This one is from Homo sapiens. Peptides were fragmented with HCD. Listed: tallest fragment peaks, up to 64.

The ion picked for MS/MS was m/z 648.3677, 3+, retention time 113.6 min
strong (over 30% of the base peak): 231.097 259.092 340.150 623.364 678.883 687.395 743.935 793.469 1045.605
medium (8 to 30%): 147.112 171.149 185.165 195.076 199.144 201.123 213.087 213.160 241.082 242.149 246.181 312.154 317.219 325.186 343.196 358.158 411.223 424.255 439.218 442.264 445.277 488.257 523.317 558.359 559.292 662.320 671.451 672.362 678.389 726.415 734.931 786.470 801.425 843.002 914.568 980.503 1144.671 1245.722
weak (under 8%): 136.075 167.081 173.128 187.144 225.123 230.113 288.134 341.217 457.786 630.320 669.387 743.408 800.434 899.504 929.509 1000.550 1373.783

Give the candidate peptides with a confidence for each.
{"EEVVLQTVMKDILQAVK": "very high"}

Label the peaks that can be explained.
y1: 147.112
internal VV-CO: 171.149
internal TV-CO: 173.128
internal VL-CO: 185.165
internal VV: 199.144
internal TV: 201.123
internal VL: 213.160
internal QT: 230.113
a2: 231.097
b2-H2O: 241.082
internal LQ: 242.149
y2: 246.181
b2: 259.092
y3: 317.219
internal LQT-H2O: 325.186
b3-H2O: 340.150
internal VLQ: 341.217
internal LQT: 343.196
b3: 358.158
b4-H2O: 439.218
internal VLQT: 442.264
y4: 445.277
y8++: 457.786
internal MKDI: 488.257
y5: 558.359
y11++: 623.364
y12-H2O++: 678.389
y12-NH3++: 678.883
y12++: 687.395
y13-H2O++: 734.931
y13++: 743.935
y7: 786.470
y14++: 793.469
y15++: 843.002
y8: 914.568
y9: 1045.605
y10: 1144.671
y11: 1245.722
y12: 1373.783